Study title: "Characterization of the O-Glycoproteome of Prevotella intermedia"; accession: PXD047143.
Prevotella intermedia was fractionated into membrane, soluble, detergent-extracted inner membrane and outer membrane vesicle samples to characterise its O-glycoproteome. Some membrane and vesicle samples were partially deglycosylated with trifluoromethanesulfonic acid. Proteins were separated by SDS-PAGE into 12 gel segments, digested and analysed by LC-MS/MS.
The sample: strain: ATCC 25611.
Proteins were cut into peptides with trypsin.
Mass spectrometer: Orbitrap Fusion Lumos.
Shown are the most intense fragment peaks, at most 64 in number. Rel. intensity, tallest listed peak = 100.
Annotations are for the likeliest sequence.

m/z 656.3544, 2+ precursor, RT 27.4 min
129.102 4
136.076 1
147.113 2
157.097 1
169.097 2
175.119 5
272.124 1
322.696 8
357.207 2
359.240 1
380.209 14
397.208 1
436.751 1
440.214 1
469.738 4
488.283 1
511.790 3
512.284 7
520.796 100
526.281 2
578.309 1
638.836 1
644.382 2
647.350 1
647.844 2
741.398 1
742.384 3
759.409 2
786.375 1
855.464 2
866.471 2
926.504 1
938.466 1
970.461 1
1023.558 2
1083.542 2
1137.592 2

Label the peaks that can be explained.
a2+	129.102
b2+	157.097
int PA	169.097
y1+	175.119
b3+	272.124
y3+	359.240
y6++	380.209
int DPAL	397.208
y7++	436.751
b5+	440.214
y4+	488.283
y9-H2O++	511.790
y9-NH3++	512.284
y9++	520.796
y10++	578.309
y5+	644.382
precursor-H2O++	647.350
precursor-NH3++	647.844
y6-H2O+	741.398
y6-NH3+	742.384
y6+	759.409
y7-NH3+	855.464
y8-NH3+	926.504
y9-NH3+	1023.558
b11+	1137.592

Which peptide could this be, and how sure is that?
GVDPALDREALR [0.99]